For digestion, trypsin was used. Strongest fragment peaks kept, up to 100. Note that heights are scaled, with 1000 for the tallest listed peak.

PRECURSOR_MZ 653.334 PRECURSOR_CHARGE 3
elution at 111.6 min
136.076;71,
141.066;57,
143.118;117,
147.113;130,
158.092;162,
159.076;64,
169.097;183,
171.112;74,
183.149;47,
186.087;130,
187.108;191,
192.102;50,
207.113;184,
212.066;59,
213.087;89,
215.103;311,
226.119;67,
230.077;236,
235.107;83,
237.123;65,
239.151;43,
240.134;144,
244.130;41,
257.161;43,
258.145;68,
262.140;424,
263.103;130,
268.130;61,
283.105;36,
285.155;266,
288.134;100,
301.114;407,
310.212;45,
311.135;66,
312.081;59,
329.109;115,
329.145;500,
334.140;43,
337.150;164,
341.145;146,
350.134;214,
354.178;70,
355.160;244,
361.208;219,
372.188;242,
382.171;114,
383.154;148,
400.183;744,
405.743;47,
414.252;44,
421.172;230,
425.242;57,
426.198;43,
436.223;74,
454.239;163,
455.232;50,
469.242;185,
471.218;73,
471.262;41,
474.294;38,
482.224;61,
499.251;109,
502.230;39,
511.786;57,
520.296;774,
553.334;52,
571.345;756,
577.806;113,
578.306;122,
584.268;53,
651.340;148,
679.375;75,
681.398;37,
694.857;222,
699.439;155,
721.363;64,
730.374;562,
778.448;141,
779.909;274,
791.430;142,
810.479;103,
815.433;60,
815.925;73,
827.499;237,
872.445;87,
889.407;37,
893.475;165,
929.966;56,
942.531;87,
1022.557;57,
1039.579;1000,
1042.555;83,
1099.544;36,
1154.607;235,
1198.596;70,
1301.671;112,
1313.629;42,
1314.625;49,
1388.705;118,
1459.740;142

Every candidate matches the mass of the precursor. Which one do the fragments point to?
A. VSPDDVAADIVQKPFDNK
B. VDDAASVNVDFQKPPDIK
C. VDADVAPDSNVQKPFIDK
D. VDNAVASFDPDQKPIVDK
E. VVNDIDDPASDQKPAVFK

D fits best.

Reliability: 99%
Peaks accounted for:
141.066	int(AS-H2O)
143.118	int(AV-CO)
147.113	y1
158.092	int(NA-CO)
159.076	int(AS)
171.112	int(AV)
186.087	int(NA)
187.108	a2
207.113	int(SF-CO)
213.087	int(DP)
215.103	b2
230.077	int(DN)
235.107	int(SF)
240.134	int(VAS-H2O)
244.130	y2-H2O
257.161	int(QK)
258.145	int(VAS)
262.140	y2
263.103	int(FD)
285.155	int(NAV)
301.114	int(DNA)
310.212	int(PIV)
311.135	b3-H2O
329.145	b3
341.145	int(PDQ)
350.134	int(SFD)
361.208	y3
372.188	a4
382.171	b4-H2O
383.154	b4-NH3
400.183	b4
405.743	y7-NH3²⁺
414.252	y7²⁺
421.172	int(ASFD)
425.242	int(PIVD)
469.242	int(PDQK)
474.294	y4
482.224	b5-NH3
499.251	b5
520.296	y9²⁺
553.334	y5-H2O
571.345	y5
577.806	y10²⁺
578.306	y10²⁺+i
651.340	y11²⁺
679.375	int(PDQKPI)
694.857	y12²⁺
699.439	y6
721.363	y13-H2O²⁺
730.374	y13²⁺
779.909	y14²⁺
810.479	y7-NH3
815.433	y15²⁺
827.499	y7
872.445	y16²⁺
929.966	y17²⁺
942.531	y8
1022.557	y9-NH3
1039.579	y9
1154.607	y10
1301.671	y11
1388.705	y12
1459.740	y13